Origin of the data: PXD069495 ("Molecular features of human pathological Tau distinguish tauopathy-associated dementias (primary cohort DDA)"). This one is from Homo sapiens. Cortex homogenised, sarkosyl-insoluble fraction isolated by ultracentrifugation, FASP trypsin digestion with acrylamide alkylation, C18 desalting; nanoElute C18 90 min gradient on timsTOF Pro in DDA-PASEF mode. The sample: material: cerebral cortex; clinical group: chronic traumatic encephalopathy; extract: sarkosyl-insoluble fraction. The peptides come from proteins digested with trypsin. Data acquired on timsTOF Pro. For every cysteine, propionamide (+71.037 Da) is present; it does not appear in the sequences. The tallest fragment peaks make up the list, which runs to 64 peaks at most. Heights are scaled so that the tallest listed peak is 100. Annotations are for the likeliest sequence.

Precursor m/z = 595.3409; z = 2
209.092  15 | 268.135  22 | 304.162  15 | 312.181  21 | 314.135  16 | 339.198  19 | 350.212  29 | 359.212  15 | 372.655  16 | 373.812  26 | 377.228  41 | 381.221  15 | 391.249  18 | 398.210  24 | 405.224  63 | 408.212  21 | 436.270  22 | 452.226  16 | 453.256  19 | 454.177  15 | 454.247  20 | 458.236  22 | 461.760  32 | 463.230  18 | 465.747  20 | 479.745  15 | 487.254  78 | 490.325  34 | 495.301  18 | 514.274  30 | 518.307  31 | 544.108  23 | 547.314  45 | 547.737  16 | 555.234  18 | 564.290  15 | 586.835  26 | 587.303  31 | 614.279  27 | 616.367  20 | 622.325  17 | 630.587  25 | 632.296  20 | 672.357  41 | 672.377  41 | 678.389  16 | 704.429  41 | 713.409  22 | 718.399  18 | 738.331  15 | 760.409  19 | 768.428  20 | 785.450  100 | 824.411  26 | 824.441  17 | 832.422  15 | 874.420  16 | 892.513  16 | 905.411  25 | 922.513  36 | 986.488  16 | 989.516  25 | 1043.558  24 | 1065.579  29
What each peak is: 487.25 y4 | 672.38 y6 +GK | 785.45 y7 +I | 922.51 y8 +H | 461.76 y8^2 | 405.22 b4 | 518.31 b5 +I | 1043.56 b10 | 768.43 y7-NH3 | 377.23 a4 | 586.84 parent-NH3^2 | 436.27 internal-HIGK
Candidate sequences: {"PGLHIGKPENK": "confident, 99%"}
Elemental formula: C53H88N16O15 | Calculated monoisotopic mass: 1188.6615 Da | Error: +4.8 ppm | From protein: Short/branched chain specific acyl-CoA dehydrogenase, mitochondrial (ACADSB, P45954) | Residues: 242-252 | Organism: Homo sapiens | Precursor neutral mass: 1188.667 Da | Order not shown by the fragments: P1-L3, G6-K7, P8-N10